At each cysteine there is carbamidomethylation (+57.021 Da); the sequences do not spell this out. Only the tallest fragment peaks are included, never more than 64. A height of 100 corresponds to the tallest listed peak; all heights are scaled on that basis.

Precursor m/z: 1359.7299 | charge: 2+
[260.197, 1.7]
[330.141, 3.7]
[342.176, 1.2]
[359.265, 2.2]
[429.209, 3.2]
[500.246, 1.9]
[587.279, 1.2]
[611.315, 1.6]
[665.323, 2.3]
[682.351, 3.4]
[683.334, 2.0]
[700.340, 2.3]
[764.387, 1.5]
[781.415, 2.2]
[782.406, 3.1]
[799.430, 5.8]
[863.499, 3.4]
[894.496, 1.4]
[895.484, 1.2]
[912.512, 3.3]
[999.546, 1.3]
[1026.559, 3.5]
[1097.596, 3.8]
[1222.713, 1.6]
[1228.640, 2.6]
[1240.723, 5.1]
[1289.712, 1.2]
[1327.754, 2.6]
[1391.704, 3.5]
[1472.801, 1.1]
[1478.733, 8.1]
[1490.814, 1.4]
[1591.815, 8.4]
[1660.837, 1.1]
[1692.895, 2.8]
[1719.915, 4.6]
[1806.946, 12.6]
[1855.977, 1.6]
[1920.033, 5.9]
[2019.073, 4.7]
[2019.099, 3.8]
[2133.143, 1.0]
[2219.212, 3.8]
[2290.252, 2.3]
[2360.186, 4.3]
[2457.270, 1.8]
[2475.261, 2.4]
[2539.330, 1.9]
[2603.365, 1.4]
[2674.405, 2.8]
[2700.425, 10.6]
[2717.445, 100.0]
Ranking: {"SNQVASLVISKLSYMAYYNNLVLK": 0.99}
Precursor error: -0.4 ppm | Intensity explained: 47% | From protein: Vitellogenin (NEMVEDRAFT_v1g205229, A7S177) | Protein positions: 666-689 | Taxon: Nematostella vectensis | Observed mass: 2717.445 Da | Stretches of unproven order: S1-Q3, Y18-L21, L23-K24
Labelled peaks: 260.197 y2+, 359.265 y3+, 863.499 y7+, 1026.559 y8+, 1097.596 y9+, 1228.640 y10+, 1391.704 y11+, 1478.733 y12+, 1591.815 y13+, 1719.915 y14+, 1806.946 y15+, 1920.033 y16+, 2019.099 y17+, 2219.212 y19+, 2290.252 y20+, 330.141 b3+, 429.209 b4+, 500.246 b5+, 587.279 b6+, 799.430 b8+, 912.512 b9+, 999.546 b10+, 1240.723 b12+, 1327.754 b13+, 1490.814 b14+, 1692.895 b16+, 2360.186 b21+, 682.351 b7-H2O+, 683.334 b7-NH3+, 781.415 b8-H2O+, 782.406 b8-NH3+, 894.496 b9-H2O+, 895.484 b9-NH3+, 1222.713 b12-H2O+, 1472.801 b14-H2O+, 342.176 internal NQV

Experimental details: The analysed material came from Nematostella vectensis. Proteins were digested with trypsin. The mass spectrometer used for acquisition was Q Exactive. Fragments with a clear isotope pattern were recalculated as singly charged ions.